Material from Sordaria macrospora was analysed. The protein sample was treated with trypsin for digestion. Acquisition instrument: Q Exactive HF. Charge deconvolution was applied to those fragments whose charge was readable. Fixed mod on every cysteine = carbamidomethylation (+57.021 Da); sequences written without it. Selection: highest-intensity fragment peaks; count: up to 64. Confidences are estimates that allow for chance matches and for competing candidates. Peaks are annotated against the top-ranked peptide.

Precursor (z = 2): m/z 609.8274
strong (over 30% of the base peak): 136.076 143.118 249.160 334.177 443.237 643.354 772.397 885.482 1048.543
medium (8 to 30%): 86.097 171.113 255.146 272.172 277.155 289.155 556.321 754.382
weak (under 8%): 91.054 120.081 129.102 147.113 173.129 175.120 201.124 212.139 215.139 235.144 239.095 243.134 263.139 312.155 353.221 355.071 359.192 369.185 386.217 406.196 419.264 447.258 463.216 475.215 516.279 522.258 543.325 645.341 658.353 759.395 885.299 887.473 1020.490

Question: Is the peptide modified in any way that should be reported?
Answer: No.

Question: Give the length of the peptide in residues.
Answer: Peptide length = 11 residues.

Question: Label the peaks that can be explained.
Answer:
| m/z | ion |
|---|---|
| 86.097 | immonium L/I |
| 136.076 | immonium Y |
| 143.118 | a2 |
| 171.113 | b2 |
| 173.129 | internal-SI-CO |
| 175.120 | y1 |
| 201.124 | internal-SI |
| 215.139 | internal-IE-CO |
| 235.144 | internal-VY-CO |
| 243.134 | internal-IE |
| 249.160 | internal-YI-CO |
| 255.146 | y2-NH3 |
| 263.139 | internal-VY |
| 272.172 | y2 |
| 277.155 | internal-YI |
| 334.177 | b3 |
| 369.185 | y3-NH3 |
| 386.217 | y3 |
| 406.196 | internal-YIE |
| 419.264 | a4 |
| 443.237 | y4 |
| 447.258 | b4 |
| 556.321 | y5 |
| 643.354 | y6 |
| 754.382 | y7-H2O |
| 772.397 | y7 |
| 885.482 | y8 |
| 1048.543 | y9 |

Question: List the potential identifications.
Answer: AVYIESIGNPR (99%)

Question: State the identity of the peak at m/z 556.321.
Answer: At m/z 556.321: y5, corresponding to the last 5 residues (IGNPR), charge 1+.

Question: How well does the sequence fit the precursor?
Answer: -0.2 ppm, based on a calculated m/z of 609.8275.

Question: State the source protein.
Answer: O-acetylhomoserine aminocarboxypropyltransferase (SMACR_02379, A0A8S8ZSU4), residues 148 to 158.

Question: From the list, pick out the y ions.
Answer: y1, y2, y3, y4, y5, y6, y7, y8 and y9.